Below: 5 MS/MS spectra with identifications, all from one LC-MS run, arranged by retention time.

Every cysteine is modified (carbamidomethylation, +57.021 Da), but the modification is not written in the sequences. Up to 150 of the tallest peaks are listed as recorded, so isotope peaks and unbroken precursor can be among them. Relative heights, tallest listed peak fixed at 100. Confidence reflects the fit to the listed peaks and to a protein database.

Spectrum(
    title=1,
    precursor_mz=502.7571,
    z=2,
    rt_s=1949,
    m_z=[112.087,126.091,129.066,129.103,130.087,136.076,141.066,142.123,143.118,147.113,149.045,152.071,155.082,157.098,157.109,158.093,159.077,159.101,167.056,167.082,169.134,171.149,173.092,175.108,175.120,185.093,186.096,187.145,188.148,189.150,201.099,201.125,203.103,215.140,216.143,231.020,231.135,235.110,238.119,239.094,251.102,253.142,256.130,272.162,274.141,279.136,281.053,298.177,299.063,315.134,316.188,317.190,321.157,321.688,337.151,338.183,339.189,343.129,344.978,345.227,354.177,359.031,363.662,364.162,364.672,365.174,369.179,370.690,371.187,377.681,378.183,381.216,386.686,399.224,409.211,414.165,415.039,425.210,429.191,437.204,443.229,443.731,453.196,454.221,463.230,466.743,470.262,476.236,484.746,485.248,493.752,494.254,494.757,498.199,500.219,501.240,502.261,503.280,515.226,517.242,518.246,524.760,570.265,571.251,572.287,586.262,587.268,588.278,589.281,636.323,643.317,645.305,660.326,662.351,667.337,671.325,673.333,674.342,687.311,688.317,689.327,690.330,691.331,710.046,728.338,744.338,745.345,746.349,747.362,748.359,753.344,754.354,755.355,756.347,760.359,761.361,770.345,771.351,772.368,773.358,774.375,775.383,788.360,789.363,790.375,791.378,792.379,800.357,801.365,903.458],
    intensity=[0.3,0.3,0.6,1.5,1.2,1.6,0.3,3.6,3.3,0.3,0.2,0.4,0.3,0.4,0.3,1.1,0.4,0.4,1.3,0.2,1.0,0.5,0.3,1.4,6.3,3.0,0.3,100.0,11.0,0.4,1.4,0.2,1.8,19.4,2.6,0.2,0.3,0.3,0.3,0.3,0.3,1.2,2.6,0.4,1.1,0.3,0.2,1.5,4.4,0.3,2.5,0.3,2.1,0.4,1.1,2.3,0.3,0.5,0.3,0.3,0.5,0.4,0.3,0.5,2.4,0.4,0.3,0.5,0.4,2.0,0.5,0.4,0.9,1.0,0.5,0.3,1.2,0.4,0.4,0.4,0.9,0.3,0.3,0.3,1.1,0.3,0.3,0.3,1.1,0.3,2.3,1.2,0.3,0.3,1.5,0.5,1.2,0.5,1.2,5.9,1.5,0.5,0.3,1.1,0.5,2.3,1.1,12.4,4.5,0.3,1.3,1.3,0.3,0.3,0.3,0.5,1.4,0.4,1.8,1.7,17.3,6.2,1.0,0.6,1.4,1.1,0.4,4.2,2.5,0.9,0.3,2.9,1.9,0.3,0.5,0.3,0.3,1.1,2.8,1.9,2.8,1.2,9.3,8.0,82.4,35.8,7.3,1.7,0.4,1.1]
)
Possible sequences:
1. TITTSYYR, firm, 99%
Molecular formula: C45H69N11O15
Peak identities: {"112.09": "imm. R-NH3", "136.08": "imm. Y", "157.11": "y1-H2O+", "158.09": "y1-NH3+", "175.11": "int TT-CO", "175.12": "y1+", "185.09": "int TT-H2O", "186.10": "int TT-H2O 13C", "187.15": "a2+", "188.15": "a2+ 13C", "189.15": "a2+ 13C2", "203.10": "int TT", "215.14": "b2+", "216.14": "b2+ 13C", "251.10": "int SY", "298.18": "b3-H2O+", "316.19": "b3+", "317.19": "b3+ 13C", "321.16": "y2-NH3+", "338.18": "y2+", "339.19": "y2+ 13C", "386.69": "y6-H2O++", "399.22": "b4-H2O+", "414.17": "int SYY", "443.23": "y7-H2O++", "443.73": "y7-H2O++ 13C", "453.20": "int TTSY", "493.75": "parent-H2O++", "494.25": "parent-H2O++ 13C", "494.76": "parent-H2O++ 13C2", "570.27": "y4-H2O+", "571.25": "y4-NH3+", "588.28": "y4+", "589.28": "y4+ 13C", "667.34": "b6+", "689.33": "y5+", "690.33": "y5+ 13C", "691.33": "y5+ 13C2", "772.37": "y6-H2O+", "790.38": "y6+", "791.38": "y6+ 13C", "792.38": "y6+ 13C2", "903.46": "y7+"}

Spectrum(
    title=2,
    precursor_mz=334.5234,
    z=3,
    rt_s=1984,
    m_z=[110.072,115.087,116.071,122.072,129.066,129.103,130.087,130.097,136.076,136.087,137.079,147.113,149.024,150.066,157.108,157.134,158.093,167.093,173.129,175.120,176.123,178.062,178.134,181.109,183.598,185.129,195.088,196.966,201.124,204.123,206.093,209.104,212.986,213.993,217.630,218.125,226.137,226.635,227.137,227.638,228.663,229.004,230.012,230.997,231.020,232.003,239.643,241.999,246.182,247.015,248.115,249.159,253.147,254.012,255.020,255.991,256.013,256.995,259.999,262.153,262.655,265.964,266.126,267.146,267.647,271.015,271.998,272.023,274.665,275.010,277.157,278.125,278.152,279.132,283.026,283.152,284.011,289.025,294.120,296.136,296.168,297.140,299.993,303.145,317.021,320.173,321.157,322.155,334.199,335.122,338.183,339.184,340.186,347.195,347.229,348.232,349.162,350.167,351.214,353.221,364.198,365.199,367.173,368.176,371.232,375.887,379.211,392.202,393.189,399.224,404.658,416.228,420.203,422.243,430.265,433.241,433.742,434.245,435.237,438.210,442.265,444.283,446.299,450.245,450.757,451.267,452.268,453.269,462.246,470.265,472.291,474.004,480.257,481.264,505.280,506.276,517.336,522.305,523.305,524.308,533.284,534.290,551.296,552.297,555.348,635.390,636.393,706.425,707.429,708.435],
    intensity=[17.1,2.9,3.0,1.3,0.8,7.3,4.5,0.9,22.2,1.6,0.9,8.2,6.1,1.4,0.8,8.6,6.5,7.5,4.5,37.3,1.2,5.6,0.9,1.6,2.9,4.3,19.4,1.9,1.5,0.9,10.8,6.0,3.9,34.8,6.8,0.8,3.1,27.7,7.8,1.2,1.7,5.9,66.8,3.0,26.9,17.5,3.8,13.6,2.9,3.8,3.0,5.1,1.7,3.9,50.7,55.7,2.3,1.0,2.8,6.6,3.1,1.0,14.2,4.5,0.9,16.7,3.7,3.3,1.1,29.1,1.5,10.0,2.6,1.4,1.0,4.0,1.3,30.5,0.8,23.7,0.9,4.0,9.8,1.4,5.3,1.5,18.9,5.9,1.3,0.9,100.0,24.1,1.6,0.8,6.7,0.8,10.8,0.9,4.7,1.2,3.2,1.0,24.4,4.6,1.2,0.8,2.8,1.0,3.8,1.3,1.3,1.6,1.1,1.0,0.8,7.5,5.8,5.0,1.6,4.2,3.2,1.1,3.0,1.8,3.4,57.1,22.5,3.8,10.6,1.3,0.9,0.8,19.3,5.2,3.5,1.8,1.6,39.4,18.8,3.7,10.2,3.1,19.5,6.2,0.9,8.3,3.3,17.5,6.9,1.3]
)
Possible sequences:
1. TGHALALYR, firm, 99%
Molecular formula: C45H72N14O12
Peak identities: {"110.07": "imm. H", "136.08": "imm. Y", "137.08": "imm. Y 13C", "157.11": "y1-H2O+", "157.13": "int AL-CO", "158.09": "y1-NH3+", "167.09": "int GH-CO", "175.12": "y1+", "176.12": "y1+ 13C", "181.11": "int HA-CO", "185.13": "int AL", "195.09": "int GH", "209.10": "int HA", "226.14": "y3++", "249.16": "int LY-CO", "266.13": "int GHA", "267.15": "b6-H2O++", "267.65": "b6-H2O++ 13C", "277.16": "int LY", "278.13": "b3-H2O+", "279.13": "b3-H2O+ 13C", "296.14": "b3+", "297.14": "b3+ 13C", "320.17": "y2-H2O+", "321.16": "y2-NH3+", "338.18": "y2+", "339.18": "y2+ 13C", "340.19": "y2+ 13C2", "349.16": "b4-H2O+", "350.17": "b4-H2O+ 13C", "367.17": "b4+", "368.18": "b4+ 13C", "379.21": "int GHAL", "422.24": "y7++", "450.76": "y8++", "451.27": "y3+", "452.27": "y3+ 13C", "453.27": "y3+ 13C2", "462.25": "b5-H2O+", "480.26": "b5+", "481.26": "b5+ 13C", "505.28": "y4-NH3+", "522.31": "y4+", "523.31": "y4+ 13C", "524.31": "y4+ 13C2", "533.28": "b6-H2O+", "534.29": "b6-H2O+ 13C", "551.30": "b6+", "552.30": "b6+ 13C", "635.39": "y5+", "636.39": "y5+ 13C", "706.43": "y6+", "707.43": "y6+ 13C", "708.44": "y6+ 13C2"}

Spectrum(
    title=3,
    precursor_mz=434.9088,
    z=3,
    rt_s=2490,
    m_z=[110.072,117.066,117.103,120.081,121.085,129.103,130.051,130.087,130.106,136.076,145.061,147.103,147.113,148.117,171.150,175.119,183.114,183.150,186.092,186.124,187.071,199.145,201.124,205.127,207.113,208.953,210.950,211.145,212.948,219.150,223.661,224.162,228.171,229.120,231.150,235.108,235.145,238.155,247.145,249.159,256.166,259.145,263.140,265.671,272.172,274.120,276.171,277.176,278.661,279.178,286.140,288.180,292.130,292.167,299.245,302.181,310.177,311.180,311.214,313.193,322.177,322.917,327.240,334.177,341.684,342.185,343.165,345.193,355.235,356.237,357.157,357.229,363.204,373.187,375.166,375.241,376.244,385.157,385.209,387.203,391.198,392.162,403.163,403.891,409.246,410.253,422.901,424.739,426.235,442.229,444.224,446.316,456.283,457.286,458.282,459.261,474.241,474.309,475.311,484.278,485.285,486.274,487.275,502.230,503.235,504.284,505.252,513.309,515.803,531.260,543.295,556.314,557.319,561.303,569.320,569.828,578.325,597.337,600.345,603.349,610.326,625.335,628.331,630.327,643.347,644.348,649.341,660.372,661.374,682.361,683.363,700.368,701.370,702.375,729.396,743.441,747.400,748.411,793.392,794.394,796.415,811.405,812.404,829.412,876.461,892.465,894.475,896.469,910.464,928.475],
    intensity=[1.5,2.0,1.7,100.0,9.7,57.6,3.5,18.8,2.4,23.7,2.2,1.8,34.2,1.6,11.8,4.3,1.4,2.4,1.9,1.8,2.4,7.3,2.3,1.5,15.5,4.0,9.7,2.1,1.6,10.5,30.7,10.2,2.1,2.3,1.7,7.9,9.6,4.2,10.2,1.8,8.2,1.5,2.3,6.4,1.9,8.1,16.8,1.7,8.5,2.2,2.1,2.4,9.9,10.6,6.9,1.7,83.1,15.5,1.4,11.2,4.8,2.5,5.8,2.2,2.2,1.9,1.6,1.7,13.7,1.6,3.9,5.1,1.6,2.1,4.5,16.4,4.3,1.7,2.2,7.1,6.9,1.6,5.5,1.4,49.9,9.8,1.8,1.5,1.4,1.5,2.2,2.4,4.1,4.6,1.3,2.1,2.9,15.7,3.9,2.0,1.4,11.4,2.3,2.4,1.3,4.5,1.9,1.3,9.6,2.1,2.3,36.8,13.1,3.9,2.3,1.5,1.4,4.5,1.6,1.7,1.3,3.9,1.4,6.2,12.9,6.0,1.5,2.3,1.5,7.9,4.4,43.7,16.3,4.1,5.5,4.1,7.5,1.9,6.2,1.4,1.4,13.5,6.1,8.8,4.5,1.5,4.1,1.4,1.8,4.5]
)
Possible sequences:
1. FKVVEGSFVYK, firm, 99%
Molecular formula: C64H95N13O16
Peak identities: {"117.07": "int GS-CO", "120.08": "imm. F", "121.09": "imm. F 13C", "129.10": "y1-H2O+", "130.09": "y1-NH3+", "130.11": "y1-H2O+ 13C", "136.08": "imm. Y", "145.06": "int GS", "147.11": "y1+", "148.12": "y1+ 13C", "171.15": "int VV-CO", "187.07": "int EG", "199.15": "int VV", "201.12": "int VE-CO", "205.13": "y3++", "207.11": "int SF-CO", "219.15": "int FV-CO", "228.17": "int KV", "229.12": "int VE", "235.11": "int SF", "235.15": "int VY-CO", "247.15": "int FV", "259.15": "b2-NH3+", "263.14": "int VY", "274.12": "int GSF-H2O", "276.17": "b2+", "277.18": "b2+ 13C", "278.66": "y4++", "286.14": "int VEG", "292.13": "int GSF", "292.17": "y2-H2O+", "302.18": "b5++", "310.18": "y2+", "311.18": "y2+ 13C", "322.18": "y5++", "327.24": "int KVV", "334.18": "int SFV", "341.68": "y6-H2O++", "342.19": "y6-H2O++ 13C", "357.23": "b3-H2O+", "375.24": "b3+", "376.24": "b3+ 13C", "385.21": "int VVEG", "391.20": "int GSFV", "409.25": "y3+", "410.25": "y3+ 13C", "446.32": "a4+", "456.28": "int KVVE", "457.29": "b4-NH3+", "474.31": "b4+", "475.31": "b4+ 13C", "556.31": "y4+", "557.32": "y4+ 13C", "569.32": "y10-H2O++", "578.33": "y10++", "603.35": "b5+", "625.34": "y5-H2O+", "643.35": "y5+", "644.35": "y5+ 13C", "660.37": "b6+", "661.37": "b6+ 13C", "682.36": "y6-H2O+", "683.36": "y6-H2O+ 13C", "700.37": "y6+", "701.37": "y6+ 13C", "702.38": "y6+ 13C2", "729.40": "b7-H2O+", "747.40": "b7+", "811.41": "y7-H2O+", "812.40": "y7-H2O+ 13C", "829.41": "y7+", "876.46": "b8-H2O+", "894.48": "b8+", "910.46": "y8-H2O+", "928.48": "y8+"}

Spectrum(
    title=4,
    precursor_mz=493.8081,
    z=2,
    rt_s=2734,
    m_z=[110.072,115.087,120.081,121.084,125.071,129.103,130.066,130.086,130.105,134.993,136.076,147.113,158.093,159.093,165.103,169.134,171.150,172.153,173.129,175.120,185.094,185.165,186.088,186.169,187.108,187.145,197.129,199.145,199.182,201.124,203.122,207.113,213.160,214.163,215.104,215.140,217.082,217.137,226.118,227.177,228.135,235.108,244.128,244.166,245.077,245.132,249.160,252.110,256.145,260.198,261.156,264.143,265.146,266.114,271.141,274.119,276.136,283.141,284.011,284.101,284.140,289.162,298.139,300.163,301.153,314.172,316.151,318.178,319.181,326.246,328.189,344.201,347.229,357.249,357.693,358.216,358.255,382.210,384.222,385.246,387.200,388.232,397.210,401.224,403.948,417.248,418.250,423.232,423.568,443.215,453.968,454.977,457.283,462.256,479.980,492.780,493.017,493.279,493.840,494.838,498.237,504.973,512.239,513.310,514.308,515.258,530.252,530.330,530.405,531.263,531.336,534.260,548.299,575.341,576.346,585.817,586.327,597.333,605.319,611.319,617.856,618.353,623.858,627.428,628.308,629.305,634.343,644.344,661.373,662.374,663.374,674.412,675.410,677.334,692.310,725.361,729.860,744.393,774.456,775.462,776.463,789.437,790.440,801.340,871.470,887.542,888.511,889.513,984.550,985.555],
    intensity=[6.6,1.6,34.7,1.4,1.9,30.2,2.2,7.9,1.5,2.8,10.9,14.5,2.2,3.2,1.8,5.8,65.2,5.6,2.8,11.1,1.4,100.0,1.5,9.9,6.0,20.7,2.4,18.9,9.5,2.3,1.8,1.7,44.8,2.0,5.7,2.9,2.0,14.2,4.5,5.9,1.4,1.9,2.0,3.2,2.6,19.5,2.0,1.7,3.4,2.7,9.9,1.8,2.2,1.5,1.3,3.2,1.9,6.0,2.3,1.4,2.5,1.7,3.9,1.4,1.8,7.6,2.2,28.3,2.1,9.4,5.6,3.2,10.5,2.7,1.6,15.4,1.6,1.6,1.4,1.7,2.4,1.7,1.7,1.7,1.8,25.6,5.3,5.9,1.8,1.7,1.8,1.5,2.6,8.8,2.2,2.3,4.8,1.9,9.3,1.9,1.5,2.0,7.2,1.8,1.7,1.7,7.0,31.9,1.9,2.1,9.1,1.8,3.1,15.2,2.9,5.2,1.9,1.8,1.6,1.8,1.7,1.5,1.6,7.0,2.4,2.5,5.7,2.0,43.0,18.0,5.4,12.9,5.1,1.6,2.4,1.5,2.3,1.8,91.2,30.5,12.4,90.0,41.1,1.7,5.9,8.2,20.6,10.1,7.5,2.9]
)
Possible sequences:
1. VIIMLVGNK, firm, 99%
Molecular formula: C45H83N11O11S
Peak identities: {"129.10": "y1-H2O+", "130.09": "y1-NH3+", "130.11": "y1-H2O+ 13C", "147.11": "y1+", "185.17": "a2+", "186.17": "a2+ 13C", "199.18": "int II-CO", "213.16": "b2+", "214.16": "b2+ 13C", "217.14": "int IM-CO", "227.18": "int II", "244.13": "y2-NH3+", "245.13": "int IM", "261.16": "y2+", "271.14": "int VGN", "301.15": "y3-NH3+", "318.18": "y3+", "319.18": "y3+ 13C", "326.25": "b3+", "344.20": "int MLV", "358.22": "int IIM", "401.22": "int MLVG", "417.25": "y4+", "418.25": "y4+ 13C", "457.28": "b4+", "513.31": "y5-NH3+", "530.33": "y5+", "531.34": "y5+ 13C", "644.34": "y6-NH3+", "661.37": "y6+", "662.37": "y6+ 13C", "663.37": "y6+ 13C2", "774.46": "y7+", "775.46": "y7+ 13C", "776.46": "y7+ 13C2", "887.54": "y8+"}

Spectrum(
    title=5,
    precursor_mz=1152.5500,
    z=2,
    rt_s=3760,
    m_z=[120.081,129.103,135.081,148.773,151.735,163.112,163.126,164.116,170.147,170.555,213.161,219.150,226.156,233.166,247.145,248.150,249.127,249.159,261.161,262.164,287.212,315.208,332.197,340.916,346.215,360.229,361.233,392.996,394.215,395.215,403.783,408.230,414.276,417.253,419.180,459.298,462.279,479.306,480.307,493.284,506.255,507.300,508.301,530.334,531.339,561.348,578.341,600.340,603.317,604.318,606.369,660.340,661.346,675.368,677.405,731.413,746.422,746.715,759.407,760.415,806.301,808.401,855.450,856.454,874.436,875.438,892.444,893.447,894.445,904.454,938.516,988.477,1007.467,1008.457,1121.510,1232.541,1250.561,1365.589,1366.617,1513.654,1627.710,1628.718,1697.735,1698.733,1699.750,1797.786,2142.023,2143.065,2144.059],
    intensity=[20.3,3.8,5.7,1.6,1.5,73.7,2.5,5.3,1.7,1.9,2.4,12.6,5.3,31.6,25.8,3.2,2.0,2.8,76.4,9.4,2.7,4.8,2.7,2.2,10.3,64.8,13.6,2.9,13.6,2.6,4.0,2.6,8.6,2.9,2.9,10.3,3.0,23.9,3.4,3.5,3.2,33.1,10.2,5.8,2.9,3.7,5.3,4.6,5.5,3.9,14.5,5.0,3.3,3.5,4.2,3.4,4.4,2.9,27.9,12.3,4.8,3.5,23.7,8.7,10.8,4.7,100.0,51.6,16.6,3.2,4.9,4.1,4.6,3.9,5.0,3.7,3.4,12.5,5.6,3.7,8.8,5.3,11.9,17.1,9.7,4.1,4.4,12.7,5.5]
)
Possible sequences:
1. FLVFVANFDENDPKTFEGVD picked at isotope +1, good, 85%
Molecular formula: C107H151N23O34
Peak identities: {"120.08": "imm. F", "213.16": "int LV", "219.15": "int VF-CO", "226.16": "int PK", "233.17": "a2+", "247.15": "int VF", "248.15": "int VF 13C", "249.13": "int TF", "261.16": "b2+", "262.16": "b2+ 13C", "346.22": "int VFV", "360.23": "b3+", "361.23": "b3+ 13C", "417.25": "int VFVA", "419.18": "y4+", "459.30": "int LVFV", "479.31": "a4+", "480.31": "a4+ 13C", "507.30": "b4+", "508.30": "b4+ 13C", "603.32": "int PKTFE", "604.32": "int PKTFE 13C", "606.37": "b5+", "660.34": "int PKTFEG", "661.35": "int PKTFEG 13C", "677.41": "b6+", "874.44": "y8-H2O+", "875.44": "y8-H2O+ 13C", "892.44": "y8+", "893.45": "y8+ 13C", "894.45": "y8+ 13C2", "938.52": "b8+", "1007.47": "y9+", "1121.51": "y10+", "1232.54": "y11-H2O+", "1250.56": "y11+", "1365.59": "y12+", "1697.74": "y15+", "1698.73": "y15+ 13C", "1699.75": "y15+ 13C2"}

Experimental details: Sample organism: Homo sapiens. The experiment used HCD for fragmentation.